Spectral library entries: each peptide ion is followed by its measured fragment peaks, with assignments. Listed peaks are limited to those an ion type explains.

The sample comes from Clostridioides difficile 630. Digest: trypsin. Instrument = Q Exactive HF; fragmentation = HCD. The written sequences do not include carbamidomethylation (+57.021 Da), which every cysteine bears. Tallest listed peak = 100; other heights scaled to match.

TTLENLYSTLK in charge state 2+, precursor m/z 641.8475
102.056(9) = immonium E
129.103(74) = y1-H2O
130.087(100) = y1-NH3
136.076(49) = immonium Y
147.114(38) = y1
175.106(60) = a2
185.092(52) = b2-H2O
203.103(52) = b2
260.196(8) = y2
298.177(28) = b3-H2O
357.177(25) = int LEN
361.247(21) = y3
448.279(36) = y4
611.343(58) = y5
724.427(23) = y6
838.467(72) = y7
949.499(10) = y8-H2O
967.510(86) = y8
1080.598(84) = y9
Reliability: firm, 99%